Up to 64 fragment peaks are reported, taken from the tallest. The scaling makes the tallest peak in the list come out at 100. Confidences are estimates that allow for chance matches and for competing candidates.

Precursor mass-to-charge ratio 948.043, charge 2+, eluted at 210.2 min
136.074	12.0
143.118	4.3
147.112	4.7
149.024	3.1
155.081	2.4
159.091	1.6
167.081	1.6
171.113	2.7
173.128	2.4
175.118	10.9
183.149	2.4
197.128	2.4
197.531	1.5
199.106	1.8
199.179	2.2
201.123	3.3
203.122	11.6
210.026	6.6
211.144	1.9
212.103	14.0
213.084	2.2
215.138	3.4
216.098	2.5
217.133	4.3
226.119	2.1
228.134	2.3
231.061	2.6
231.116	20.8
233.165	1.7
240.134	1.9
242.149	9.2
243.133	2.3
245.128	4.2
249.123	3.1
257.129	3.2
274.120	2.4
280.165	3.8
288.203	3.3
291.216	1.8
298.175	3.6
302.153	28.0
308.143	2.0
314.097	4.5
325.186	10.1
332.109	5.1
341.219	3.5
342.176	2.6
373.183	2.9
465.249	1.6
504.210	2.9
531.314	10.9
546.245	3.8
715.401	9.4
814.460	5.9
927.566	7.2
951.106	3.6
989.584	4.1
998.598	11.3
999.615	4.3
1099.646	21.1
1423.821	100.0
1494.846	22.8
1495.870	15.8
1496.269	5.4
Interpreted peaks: y1+ +R = 175.118 | y7+ = 715.401 | y9+ +LV = 927.566 | y10+ +A = 998.598 | y11+ +T = 1099.646 | y14+ +PNL = 1423.821 | b2+ +MV = 231.116 | b3+ +A = 302.153 | a2+ = 203.122 | VA-CO internal = 143.118 | VA internal = 171.113 | LT-H2O internal = 197.128 | PN internal = 212.103 | LT internal = 215.138 | NL internal = 228.134 | AVA internal = 242.149 | EL internal = 243.133 | PNL internal = 325.186 | VAVA internal = 341.219
Interpretation: MVAVAPNLTALVGELLGAR
Reliability: 99%
Modifications: none
Observed mass: 1894.071 Da
Residues the ladder does not order: M1-V2, V4-A5, P6-L8, L11-V12, G13-A18

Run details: Sampled organism(s): Schistosoma mansoni. Cleavage enzyme: trypsin.